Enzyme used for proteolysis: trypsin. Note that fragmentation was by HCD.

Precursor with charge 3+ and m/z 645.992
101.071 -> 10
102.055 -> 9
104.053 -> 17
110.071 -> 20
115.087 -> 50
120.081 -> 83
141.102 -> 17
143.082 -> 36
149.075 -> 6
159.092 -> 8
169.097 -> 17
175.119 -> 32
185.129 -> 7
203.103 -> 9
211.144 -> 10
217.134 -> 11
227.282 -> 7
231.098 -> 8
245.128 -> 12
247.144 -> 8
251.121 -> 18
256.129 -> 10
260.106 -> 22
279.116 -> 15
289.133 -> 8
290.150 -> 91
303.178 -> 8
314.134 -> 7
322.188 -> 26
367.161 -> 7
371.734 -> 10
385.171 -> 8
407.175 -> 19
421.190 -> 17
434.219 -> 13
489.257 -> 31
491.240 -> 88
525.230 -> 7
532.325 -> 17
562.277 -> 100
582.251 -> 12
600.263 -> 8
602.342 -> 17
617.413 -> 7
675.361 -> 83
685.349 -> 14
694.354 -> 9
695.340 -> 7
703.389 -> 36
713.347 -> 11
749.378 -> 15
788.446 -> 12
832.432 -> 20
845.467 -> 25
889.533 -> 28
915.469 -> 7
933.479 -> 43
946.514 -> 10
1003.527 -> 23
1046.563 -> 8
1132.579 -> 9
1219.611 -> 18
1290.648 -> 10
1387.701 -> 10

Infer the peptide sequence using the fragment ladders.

The neutral mass of the precursor (m/z 645.992, 3+) is 1934.954 Da.

Here is the y series, read from the C-terminus and starting from water plus a proton (19.018):
y1 175.119: +156.101 = R
y? 434.219: +259.100 = a gap that fits C + R, or M + Q (order open)
y? 491.240: +57.021 = G
y? 562.277: +71.037 = A
y? 675.361: +113.084 = L/I
y? 788.446: +113.085 = L/I
y? 845.467: +57.021 = G
y? 946.514: +101.047 = T
y? 1003.527: +57.013 = G
y? 1132.579: +129.052 = E
y? 1219.611: +87.032 = S
y? 1290.648: +71.037 = A
y? 1387.701: +97.053 = P
Step from the final y ion to the whole peptide (MH+): 548.26 = a gap of unknown composition

From the N-terminus, the b series, with one proton (1.007) as its origin:
b? 143.082: +142.075 = tentatively A + A
b? 290.150: +147.068 = F
b? 421.190: +131.040 = M

b 421.190 plus y 1387.701 differs from the neutral mass plus two protons by 128.08 = Q

The steps fix <142.075>FMQPASEGTGLLAG<259.100>R, where a mass stands for residues that they leave open. Leu and Ile weigh the same, so both are written L.

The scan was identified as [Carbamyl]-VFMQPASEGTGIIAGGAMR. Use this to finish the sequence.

142.075 Da is [Carbamyl]-V, whose residues add up to 142.074.
259.100 Da is GAM, whose residues add up to 259.099.
Peptide mass: 1934.934 Da (calculated).

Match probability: 85%
Assignments:
175.119,y1
434.219,y4
491.240,y5
562.277,y6
675.361,y7
788.446,y8
845.467,y9
946.514,y10
1003.527,y11
1132.579,y12
1219.611,y13
1290.648,y14
1387.701,y15
694.354,y15++
143.082,b1
290.150,b2
421.190,b3
289.133,y2-NH3
685.349,y15-H2O++
749.378,y16-H2O++
115.087,a1
141.102,internal PA-CO
169.097,internal PA
185.129,internal IA
251.121,internal FM-CO
256.129,internal PAS
260.106,internal MQ
279.116,internal FM
385.171,internal PASE
407.175,internal FMQ
101.071,immonium Q
102.055,immonium E
104.053,immonium M
120.081,immonium F